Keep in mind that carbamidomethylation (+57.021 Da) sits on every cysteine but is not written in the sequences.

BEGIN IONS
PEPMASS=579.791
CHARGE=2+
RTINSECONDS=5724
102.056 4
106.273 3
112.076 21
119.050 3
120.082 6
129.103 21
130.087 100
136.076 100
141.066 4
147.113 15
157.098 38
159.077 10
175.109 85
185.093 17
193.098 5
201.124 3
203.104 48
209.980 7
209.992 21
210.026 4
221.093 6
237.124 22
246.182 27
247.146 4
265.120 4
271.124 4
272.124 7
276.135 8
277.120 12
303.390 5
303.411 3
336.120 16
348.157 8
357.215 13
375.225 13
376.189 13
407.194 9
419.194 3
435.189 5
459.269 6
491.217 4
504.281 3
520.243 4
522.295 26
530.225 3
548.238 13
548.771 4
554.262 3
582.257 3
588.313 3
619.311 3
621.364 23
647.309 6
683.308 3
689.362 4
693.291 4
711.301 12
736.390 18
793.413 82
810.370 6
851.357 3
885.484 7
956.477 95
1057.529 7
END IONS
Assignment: TTYGDVFEVK
ID confidence: 99%
PTMs: none
Formula: C53H79N11O18
Theoretical neutral mass: 1157.5605 Da
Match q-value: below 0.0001
Order not fixed by the main ion series: none
Ions assigned: [(147.113, "y1 +K"), (246.182, "y2 +V"), (375.225, "y3 +E"), (522.295, "y4 +F"), (621.364, "y5 +V"), (736.390, "y6 +D"), (793.413, "y7 +G"), (956.477, "y8 +Y"), (1057.529, "y9 +T"), (203.104, "b2 +TT"), (129.103, "y1-H2O"), (130.087, "y1-NH3"), (357.215, "y3-H2O"), (504.281, "y4-H2O"), (185.093, "b2-H2O"), (348.157, "b3-H2O"), (175.109, "a2"), (193.098, "int YG-CO"), (221.093, "int YG"), (237.124, "int TY-CO"), (247.146, "int VF"), (265.120, "int TY"), (272.124, "int GDV"), (277.120, "int FE"), (336.120, "int YGD"), (376.189, "int VFE"), (419.194, "int GDVF"), (435.189, "int YGDV"), (491.217, "int DVFE"), (102.056, "immonium E"), (120.082, "immonium F"), (136.076, "immonium Y")]

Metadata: The sample was obtained from Drosophila melanogaster. The peptides come from proteins digested with trypsin. Ions fragmented via HCD.